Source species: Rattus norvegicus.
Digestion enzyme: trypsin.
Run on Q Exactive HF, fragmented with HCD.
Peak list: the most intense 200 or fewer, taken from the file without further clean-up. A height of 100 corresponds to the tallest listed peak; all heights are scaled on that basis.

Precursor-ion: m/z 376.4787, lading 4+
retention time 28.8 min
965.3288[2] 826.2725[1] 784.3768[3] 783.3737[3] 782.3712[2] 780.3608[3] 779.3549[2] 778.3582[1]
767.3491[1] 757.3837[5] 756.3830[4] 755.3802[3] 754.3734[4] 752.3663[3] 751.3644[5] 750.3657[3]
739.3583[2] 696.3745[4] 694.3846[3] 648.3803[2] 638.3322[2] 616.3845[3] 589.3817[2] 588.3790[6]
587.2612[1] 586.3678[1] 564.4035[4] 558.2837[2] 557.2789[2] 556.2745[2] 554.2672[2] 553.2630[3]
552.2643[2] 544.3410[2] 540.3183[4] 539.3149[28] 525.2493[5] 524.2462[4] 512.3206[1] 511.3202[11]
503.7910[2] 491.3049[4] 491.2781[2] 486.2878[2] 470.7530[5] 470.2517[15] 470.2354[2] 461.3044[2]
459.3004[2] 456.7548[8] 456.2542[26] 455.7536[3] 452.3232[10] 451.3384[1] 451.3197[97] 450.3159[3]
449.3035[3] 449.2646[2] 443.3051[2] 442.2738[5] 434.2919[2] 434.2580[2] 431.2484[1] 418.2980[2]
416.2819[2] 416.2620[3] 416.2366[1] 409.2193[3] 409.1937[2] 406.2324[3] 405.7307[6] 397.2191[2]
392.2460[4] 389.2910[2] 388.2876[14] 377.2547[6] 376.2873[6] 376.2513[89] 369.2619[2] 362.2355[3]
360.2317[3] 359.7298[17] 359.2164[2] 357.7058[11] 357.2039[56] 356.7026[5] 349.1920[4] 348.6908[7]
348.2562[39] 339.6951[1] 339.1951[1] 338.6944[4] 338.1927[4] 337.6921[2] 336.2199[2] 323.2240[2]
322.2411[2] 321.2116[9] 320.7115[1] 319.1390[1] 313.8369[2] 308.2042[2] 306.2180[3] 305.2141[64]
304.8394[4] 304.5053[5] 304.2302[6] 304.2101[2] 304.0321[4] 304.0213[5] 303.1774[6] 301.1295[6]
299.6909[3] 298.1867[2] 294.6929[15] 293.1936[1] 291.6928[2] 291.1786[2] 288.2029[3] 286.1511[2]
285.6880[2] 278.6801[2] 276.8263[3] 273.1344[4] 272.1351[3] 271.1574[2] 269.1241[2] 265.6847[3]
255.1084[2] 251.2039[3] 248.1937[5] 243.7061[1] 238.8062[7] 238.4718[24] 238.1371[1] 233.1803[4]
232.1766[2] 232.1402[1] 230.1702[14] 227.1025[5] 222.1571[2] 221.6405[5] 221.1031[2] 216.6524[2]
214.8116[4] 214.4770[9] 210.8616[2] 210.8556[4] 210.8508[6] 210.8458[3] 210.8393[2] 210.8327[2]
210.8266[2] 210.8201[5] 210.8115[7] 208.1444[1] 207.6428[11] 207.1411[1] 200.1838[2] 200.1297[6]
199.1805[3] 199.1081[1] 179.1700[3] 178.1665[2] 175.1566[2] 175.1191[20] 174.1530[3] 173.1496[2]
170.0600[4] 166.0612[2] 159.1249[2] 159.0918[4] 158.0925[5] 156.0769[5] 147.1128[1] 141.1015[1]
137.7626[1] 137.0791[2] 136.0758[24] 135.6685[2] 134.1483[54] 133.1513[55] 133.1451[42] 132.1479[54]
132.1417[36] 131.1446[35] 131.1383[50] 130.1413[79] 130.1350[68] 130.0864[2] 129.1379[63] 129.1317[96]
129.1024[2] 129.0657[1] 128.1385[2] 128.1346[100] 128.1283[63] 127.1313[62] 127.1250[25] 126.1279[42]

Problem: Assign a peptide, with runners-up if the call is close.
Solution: [TMTpro]-HRDPELK[TMTpro]
Assignment confidence: high, 98%
Alternatives: none close

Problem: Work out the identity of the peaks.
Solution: 128.13 (tag reporter) | 451.32 (y1+) | 129.13 (tag reporter) | 130.14 (tag reporter) | 130.14 (tag reporter) | 305.21 (intact tag) | 128.13 (tag reporter) | 129.14 (tag reporter) | 127.13 (tag reporter) | 357.20 (b3++) | 133.15 (tag reporter) | 132.15 (tag reporter) | 134.15 (tag reporter) | 131.14 (tag reporter) | 126.13 (tag reporter) | 133.15 (tag reporter) | 132.14 (tag reporter) | 131.14 (tag reporter) | 127.13 (tag reporter) | 238.47 (b3+++) | 470.25 (b5++) | 357.71 (b3++ isotope) | 452.32 (y1+ isotope) | 238.81 (b3+++ isotope) | 348.69 (b3-NH3++) | 405.73 (b4++) | 200.13 (b2+++) | 442.27 (b1+) | 470.75 (b5++ isotope) | 221.64 (b1++) | 564.40 (y2+) | 696.37 (b3-NH3+) | 349.19 (b3-NH3++ isotope) | 299.69 (b2++) | 306.22 (intact tag isotope) | 406.23 (b4++ isotope) | 313.84 (b5+++) | 434.29 (y1-NH3+) | 397.22 (b4-NH3++) | 128.14 (tag reporter) | 291.18 (b2-NH3++)

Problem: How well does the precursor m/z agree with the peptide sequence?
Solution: Calc. m/z 376.4788, error -0.3 ppm.